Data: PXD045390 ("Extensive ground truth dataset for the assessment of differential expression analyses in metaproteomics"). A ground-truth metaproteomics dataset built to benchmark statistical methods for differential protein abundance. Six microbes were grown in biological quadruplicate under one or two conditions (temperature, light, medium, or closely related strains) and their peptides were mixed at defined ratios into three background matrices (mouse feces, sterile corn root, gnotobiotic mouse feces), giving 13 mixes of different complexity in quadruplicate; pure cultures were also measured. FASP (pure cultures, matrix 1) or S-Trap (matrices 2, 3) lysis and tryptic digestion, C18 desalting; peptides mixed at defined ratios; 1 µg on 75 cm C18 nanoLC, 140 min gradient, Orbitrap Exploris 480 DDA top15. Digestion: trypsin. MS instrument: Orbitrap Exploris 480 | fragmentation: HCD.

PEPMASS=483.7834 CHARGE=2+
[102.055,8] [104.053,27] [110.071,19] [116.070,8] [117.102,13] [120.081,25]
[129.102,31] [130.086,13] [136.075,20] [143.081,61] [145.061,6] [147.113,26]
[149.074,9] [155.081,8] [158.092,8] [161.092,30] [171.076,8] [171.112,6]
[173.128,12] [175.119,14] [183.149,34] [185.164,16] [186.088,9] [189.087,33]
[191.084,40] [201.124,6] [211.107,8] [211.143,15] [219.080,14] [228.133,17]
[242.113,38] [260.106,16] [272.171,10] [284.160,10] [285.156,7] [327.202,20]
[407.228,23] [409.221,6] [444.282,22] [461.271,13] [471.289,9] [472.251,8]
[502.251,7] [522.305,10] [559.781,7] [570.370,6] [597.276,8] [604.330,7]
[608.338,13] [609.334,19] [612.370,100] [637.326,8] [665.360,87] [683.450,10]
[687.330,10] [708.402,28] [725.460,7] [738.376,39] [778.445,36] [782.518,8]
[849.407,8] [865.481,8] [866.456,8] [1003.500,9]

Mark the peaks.
y1-H2O = 129.102; y1-NH3 = 130.086; b2 = 145.061; y1 = 147.113; b3 = 242.113; y4 = 444.282; y6 = 612.370; y7 = 725.460

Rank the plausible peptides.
{"SGPLPAPISK": "99%"}

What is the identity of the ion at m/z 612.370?
For m/z 612.370, the assignment is y6: the last 6 residues (PAPISK), charge 1+.

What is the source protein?
Aconitate hydratase (acnA, Q1MAL8, Rhizobium johnstonii), residues 510 to 519 (other genes whose proteins hold it: 9).